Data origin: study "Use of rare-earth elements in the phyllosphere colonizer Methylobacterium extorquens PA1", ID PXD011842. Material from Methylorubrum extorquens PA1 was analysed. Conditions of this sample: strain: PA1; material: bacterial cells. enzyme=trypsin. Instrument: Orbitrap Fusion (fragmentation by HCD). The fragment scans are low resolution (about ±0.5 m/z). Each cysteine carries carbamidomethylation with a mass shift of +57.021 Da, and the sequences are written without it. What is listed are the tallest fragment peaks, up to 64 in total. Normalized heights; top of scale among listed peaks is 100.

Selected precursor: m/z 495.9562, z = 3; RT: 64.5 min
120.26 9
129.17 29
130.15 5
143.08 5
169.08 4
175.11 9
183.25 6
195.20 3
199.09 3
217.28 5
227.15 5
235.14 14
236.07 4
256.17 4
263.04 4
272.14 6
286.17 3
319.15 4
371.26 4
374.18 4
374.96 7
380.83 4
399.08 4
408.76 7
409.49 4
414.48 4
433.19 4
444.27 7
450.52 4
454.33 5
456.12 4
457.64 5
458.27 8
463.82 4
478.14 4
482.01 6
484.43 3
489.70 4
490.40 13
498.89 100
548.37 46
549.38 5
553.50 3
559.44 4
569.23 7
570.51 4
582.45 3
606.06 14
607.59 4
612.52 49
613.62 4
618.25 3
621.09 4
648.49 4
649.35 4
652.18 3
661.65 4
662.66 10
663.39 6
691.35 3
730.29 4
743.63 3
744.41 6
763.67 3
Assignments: 120.26 immonium F; 175.11 y1; 235.14 a2; 263.04 b2; 444.27 y4; 498.89 y9++; 548.37 y10++; 612.52 y11++
Assignment: DFKVPAIRDLVGR (confidence 99%)
Mods: none | Calculated mass: 1484.8463 Da | Precursor error: +0.3 ppm | Share of listed intensity explained: 45% | Measured neutral mass: 1484.847 Da